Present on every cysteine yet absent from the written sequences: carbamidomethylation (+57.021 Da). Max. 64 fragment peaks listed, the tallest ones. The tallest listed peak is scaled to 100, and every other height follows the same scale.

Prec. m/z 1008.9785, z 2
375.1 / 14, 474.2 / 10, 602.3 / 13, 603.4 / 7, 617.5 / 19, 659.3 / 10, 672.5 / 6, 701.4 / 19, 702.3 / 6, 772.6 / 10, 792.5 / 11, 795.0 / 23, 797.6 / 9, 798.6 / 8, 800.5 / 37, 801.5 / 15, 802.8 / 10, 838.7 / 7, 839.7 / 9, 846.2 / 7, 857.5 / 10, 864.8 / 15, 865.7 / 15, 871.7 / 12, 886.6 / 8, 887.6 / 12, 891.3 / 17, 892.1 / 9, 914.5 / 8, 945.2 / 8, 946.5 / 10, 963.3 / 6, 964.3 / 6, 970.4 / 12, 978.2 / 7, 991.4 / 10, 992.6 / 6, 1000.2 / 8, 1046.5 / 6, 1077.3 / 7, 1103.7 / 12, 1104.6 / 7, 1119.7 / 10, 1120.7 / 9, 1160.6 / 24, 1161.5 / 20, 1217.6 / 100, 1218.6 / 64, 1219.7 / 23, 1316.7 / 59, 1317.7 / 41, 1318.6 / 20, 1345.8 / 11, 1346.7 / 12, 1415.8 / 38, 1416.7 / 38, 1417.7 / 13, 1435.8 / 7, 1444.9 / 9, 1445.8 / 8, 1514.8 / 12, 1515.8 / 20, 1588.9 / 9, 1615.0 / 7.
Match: KCDVVVVGGGCGGIYSAYR - 99%
PTMs: only the fixed ones | Error: -6.6 ppm | Backbone bonds with an ion: 10 of 18
Assigned peaks: b5 = 602.3; b5 iso1 = 603.4; y5 = 659.3; b6 = 701.4; b6 iso1 = 702.3; y6 or a7 = 772.6; b7 = 800.5; b7 iso1 = 801.5; b8 = 857.5; y8 = 886.6; b9 = 914.5; y18++ = 945.2; parent-H2O++ = 1000.2; y9 = 1046.5; y11 = 1160.6; y11 iso1 = 1161.5; y12 = 1217.6; y12 iso1 = 1218.6; y13 = 1316.7; y13 iso1 = 1317.7; y14 = 1415.8; y14 iso1 = 1416.7; y15 = 1514.8

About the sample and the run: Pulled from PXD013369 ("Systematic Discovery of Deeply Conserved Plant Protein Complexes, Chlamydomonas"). Taxon: Chlamydomonas reinhardtii. Sample conditions: run type: fraction series; strain: UTEX 2337 (cell wall-less); material: whole cells; extract: nuclear extract (CelLytic PN kit); method: size exclusion fractionation (BioSep-SEC-s4000), Orbitrap Fusion; fraction: 34. Proteolysis: trypsin. The fragment scans are low resolution (about ±0.5 m/z).